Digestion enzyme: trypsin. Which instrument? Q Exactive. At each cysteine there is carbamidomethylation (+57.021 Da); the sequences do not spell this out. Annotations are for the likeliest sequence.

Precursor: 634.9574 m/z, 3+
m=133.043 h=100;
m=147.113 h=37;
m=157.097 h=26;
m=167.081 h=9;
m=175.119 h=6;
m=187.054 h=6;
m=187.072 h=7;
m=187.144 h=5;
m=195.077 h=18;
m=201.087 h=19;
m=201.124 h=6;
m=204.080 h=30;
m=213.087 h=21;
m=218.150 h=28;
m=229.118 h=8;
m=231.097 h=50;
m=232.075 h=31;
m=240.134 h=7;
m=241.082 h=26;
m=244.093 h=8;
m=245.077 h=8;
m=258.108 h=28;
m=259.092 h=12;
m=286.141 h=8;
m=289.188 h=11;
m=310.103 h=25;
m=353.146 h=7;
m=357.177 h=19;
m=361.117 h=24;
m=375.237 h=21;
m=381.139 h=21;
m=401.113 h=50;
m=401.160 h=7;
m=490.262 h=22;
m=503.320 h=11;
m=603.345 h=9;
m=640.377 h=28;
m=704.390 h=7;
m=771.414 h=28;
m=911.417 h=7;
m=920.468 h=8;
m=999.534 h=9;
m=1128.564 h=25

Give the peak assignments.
[(147.113, "y1 +K"), (218.150, "y2 +A"), (289.188, "y3 +A"), (503.320, "y5 +TL"), (640.377, "y6 +H"), (771.414, "y7 +M"), (999.534, "y9 +DI"), (1128.564, "y10 +E"), (259.092, "b2 +EE"), (201.124, "y2-NH3"), (241.082, "b2-H2O"), (401.113, "b3-H2O"), (231.097, "a2"), (258.108, "int. AEG"), (286.141, "int. EGV"), (357.177, "int. AEGV"), (361.117, "int. ECA"), (133.043, "immonium C(cam)")]

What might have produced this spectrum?
EECAEGVEDIMHTLAAK
Posterior probability: 99%
Close rivals: none in contention

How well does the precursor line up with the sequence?
Calculation gives m/z 634.9572, hence an error of +0.2 ppm.

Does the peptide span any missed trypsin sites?
None.

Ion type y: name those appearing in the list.
y1, y2, y3, y5, y6, y7, y9 and y10.

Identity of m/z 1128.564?
m/z 1128.564 is y10: the last 10 residues (EDIMHTLAAK), charge 1+.